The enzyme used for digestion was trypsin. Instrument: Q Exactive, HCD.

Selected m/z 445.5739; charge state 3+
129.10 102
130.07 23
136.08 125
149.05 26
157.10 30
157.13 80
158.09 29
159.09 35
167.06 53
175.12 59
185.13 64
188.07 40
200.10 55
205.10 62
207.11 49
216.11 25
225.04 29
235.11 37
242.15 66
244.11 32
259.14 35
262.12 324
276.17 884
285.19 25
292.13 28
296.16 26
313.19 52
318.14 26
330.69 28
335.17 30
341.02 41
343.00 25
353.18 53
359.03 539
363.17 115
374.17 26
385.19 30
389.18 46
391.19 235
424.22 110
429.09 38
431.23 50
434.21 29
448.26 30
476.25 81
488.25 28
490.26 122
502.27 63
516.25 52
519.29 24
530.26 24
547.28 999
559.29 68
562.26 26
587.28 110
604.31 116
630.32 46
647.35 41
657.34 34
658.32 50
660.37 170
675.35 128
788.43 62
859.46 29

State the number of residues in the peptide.
Its length is 13 residues.

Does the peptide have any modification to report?
No modifications to list.

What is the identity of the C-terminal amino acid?
Arginine (R).

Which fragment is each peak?
GV-CO internal = 129.10, imm(Y) = 136.08, GV internal = 157.10, LA-CO internal = 157.13, y_1-NH3 = 158.09, y_1 = 175.12, LA internal = 185.13, AQ internal = 200.10, a_2 = 207.11, b_2 = 235.11, QL internal = 242.15, y_2-NH3 = 259.14, y_2 = 276.17, AQL internal = 313.19, y_6++ = 330.69, a_3 = 335.17, b_3 = 363.17, y_3-NH3 = 374.17, y_3 = 391.19, a_4 = 448.26, b_4 = 476.25, y_4 = 490.26, a_5 = 519.29, b_5-NH3 = 530.26, b_5 = 547.28, b_6-NH3 = 587.28, b_6 = 604.31, a_7 = 647.35, b_7-H2O = 657.34, b_7-NH3 = 658.32, y_6 = 660.37, b_7 = 675.35, b_8 = 788.43, y_9 = 859.46

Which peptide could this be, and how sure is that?
YAQLAGALGVDTR
Estimated confidence: very high

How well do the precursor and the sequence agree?
+0.6 ppm, based on a calculated m/z of 445.5736.

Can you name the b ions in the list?
b2, b3, b4, b5, b6, b7 and b8.

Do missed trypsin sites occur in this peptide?
No site was missed.

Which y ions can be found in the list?
y1, y2, y3, y4, y6 and y9.